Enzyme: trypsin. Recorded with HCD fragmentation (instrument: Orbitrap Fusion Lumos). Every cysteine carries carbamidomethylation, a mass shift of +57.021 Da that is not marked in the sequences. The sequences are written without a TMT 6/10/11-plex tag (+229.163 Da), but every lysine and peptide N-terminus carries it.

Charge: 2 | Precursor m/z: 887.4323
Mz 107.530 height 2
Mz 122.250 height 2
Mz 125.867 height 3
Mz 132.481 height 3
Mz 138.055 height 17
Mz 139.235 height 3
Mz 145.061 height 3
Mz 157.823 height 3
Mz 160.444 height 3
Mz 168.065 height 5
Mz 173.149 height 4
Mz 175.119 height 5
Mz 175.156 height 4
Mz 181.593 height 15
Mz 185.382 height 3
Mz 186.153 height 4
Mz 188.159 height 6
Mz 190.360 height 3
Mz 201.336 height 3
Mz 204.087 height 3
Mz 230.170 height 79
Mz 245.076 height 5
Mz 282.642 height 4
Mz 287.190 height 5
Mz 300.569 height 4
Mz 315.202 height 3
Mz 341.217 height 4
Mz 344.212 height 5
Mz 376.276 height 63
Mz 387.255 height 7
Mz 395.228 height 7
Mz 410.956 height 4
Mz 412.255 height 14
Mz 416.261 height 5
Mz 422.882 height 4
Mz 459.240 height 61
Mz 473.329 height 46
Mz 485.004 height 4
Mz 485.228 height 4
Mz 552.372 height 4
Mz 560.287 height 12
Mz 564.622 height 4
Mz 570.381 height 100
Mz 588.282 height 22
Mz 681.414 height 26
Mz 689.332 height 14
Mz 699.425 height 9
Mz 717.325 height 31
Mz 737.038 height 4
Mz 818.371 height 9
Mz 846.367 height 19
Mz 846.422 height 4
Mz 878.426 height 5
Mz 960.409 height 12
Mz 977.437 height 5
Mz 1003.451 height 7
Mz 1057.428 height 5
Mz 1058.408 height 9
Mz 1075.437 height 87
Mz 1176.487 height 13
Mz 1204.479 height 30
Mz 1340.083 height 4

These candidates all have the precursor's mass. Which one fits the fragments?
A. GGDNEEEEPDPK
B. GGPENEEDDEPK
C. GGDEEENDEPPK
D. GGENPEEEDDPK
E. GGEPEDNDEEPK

Which one? C, GGDEEENDEPPK. Ion types: b and y; matched: 6 for A, 4 for B, 13 for C, 4 for D and 4 for E.

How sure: almost certain, 99%
Marked peaks: 376.276 -> y1; 473.329 -> y2; 570.381 -> y3; 699.425 -> y4; 287.190 -> b1; 344.212 -> b2; 459.240 -> b3; 588.282 -> b4; 717.325 -> b5; 846.367 -> b6; 960.409 -> b7; 1075.437 -> b8; 1204.479 -> b9; 552.372 -> y3-H2O; 681.414 -> y4-H2O; 1057.428 -> b8-H2O; 1058.408 -> b8-NH3; 560.287 -> a4; 689.332 -> a5; 818.371 -> a6; 1176.487 -> a9; 878.426 -> precursor-H2O^2; 245.076 -> DE internal; 230.170 -> intact tag